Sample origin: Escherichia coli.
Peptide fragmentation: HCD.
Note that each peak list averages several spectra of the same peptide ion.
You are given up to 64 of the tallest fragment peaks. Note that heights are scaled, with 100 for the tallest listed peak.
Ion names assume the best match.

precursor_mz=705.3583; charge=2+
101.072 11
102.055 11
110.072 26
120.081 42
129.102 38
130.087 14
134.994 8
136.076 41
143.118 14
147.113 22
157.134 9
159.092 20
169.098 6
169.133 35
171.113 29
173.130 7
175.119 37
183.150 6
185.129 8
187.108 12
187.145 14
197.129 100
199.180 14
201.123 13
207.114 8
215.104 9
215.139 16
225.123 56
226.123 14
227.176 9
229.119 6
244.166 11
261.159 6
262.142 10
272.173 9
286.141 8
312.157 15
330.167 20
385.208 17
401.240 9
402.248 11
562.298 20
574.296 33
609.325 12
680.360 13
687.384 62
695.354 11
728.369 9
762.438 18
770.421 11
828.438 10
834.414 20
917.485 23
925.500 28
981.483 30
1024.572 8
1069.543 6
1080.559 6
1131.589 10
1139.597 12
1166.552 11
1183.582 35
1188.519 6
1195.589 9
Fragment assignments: b2-H2O = 197.129, y6 = 687.384, imm(F) = 120.081, y1 = 175.119, y5 = 574.296, y8 = 981.483, y8-CH4SO = 917.485, y7 = 834.414, b3 = 330.167, internal IGDV = 385.208, b2 = 215.139, b3-H2O = 312.157, a2 = 187.145, y3 = 402.248, y7-CH4SO = 770.421, imm(Q) = 101.072, y10-CH4SO = 1131.589, y10 = 1195.589, internal IGD = 286.141, y9 = 1080.559
Likeliest peptide: LTDVFM[+15.9949]IGDVQR, high, 99%
Bond coverage: 8 of 11